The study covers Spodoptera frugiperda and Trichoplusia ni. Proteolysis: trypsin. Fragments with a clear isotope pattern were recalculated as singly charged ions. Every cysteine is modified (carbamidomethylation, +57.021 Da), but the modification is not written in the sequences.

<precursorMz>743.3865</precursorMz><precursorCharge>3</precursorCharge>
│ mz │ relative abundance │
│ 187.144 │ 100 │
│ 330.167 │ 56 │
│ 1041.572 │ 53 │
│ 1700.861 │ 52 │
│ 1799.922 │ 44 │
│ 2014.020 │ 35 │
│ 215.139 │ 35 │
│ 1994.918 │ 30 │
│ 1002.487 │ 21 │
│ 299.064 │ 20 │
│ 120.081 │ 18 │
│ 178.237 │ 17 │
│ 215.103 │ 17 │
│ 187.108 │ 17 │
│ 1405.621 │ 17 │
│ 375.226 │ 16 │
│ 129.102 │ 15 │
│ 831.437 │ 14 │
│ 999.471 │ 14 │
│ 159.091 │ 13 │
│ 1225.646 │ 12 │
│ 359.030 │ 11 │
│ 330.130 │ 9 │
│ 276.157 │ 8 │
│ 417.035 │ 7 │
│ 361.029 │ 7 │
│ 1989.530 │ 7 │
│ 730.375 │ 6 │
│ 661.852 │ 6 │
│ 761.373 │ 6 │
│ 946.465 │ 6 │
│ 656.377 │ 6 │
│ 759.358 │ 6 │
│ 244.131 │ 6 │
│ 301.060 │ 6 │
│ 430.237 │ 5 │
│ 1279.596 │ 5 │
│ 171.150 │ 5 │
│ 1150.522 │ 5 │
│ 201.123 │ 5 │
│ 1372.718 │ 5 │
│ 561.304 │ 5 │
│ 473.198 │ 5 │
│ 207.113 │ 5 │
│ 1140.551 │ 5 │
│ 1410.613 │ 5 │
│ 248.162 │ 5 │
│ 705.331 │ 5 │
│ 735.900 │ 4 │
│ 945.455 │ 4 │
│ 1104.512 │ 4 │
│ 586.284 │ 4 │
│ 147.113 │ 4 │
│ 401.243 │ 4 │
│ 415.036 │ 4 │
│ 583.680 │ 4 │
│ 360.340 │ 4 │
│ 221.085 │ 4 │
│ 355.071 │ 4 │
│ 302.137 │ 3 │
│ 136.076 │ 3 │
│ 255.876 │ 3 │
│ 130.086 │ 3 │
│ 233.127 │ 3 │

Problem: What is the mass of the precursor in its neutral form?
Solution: It is 2227.138 Da, since (m/z − 1.00728) × 3 gives that value.

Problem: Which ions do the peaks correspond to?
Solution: 147.113 (y1 +K), 276.157 (y2 +E), 375.226 (y3 +V), 561.304 (y4 +W), 831.437 (y7 +GNV), 1041.572 (y9 +PI), 735.900 (y13^2), 1700.861 (y15 +N(+0.98)D), 1799.922 (y16 +V), 2014.020 (y18 +DV), 215.139 (b2 +TL), 330.167 (b3 +D), 129.102 (y1-H2O), 130.086 (y1-NH3), 187.144 (a2), 187.108 (int VS), 215.103 (int DV), 244.131 (int DK), 302.137 (int DVS), 330.130 (int VN(+0.98)D), 159.091 (imm W)

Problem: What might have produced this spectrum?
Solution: TLDVVN(+0.98)DVSDKPIGNVWVEK - good

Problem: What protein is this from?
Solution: Thymidylate kinase (LOC113492125, A0A7E5VAC6, Trichoplusia ni), residues 189 to 208.